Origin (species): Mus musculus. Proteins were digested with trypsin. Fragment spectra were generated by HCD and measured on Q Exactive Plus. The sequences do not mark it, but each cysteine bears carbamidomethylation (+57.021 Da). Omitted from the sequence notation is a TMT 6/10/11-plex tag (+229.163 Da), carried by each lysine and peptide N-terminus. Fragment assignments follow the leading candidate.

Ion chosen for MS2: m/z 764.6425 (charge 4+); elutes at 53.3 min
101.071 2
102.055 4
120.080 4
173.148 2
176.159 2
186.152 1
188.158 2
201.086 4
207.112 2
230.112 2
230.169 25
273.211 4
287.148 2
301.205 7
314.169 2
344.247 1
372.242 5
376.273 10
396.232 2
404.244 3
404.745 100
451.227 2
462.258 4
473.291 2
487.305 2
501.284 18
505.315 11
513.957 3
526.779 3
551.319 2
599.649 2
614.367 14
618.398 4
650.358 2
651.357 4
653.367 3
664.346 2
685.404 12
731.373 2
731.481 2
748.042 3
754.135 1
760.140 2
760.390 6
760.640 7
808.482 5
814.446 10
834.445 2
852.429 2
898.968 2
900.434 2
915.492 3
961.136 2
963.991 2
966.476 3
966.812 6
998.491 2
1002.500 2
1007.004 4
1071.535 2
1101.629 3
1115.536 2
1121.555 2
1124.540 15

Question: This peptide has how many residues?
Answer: Number of residues: 20.

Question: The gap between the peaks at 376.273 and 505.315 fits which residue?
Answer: The gap amounts to 129.042; the matching residue is glutamate (E) at residue mass 129.043.

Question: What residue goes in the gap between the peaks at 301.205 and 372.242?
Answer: Peak-to-peak difference 71.037; matches alanine (A), residue mass 71.037.

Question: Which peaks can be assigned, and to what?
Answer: 101.071 = Imm-Q | 102.055 = Imm-E | 120.080 = Imm-F | 201.086 = int(AE) | 230.112 = int(TQ) | 230.169 = tag ion | 273.211 = a1 | 301.205 = b1 | 314.169 = int(AEL) | 344.247 = a2 | 372.242 = b2 | 376.273 = y1 | 396.232 = y4-NH3 2+ | 404.745 = y4 2+ | 462.258 = y5 2+ | 473.291 = a3 | 487.305 = y2-H2O | 501.284 = b3 | 505.315 = y2 | 526.779 = y6 2+ | 599.649 = y10 3+ | 614.367 = b4 | 685.404 = b5 | 731.373 = int(KEED) | 748.042 = y14 3+ | 760.140 = p-H2O 4+ | 760.390 = p-NH3 4+ | 760.640 = p-NH3 4+ isotope | 808.482 = y4 | 814.446 = b6 | 834.445 = y9 2+ | 852.429 = y17 3+ | 898.968 = y10 2+ | 915.492 = b7 | 998.491 = y12-NH3 2+ | 1002.500 = b14 2+ | 1007.004 = y12 2+ | 1115.536 = b16-H2O 2+ | 1121.555 = y14 2+ | 1124.540 = b16 2+

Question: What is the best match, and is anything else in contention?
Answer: AAELAETQSEEEKEEDFREK - confident, 99%

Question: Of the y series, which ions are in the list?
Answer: y1, y2, y4, y5, y6, y9, y10, y12, y14 and y17.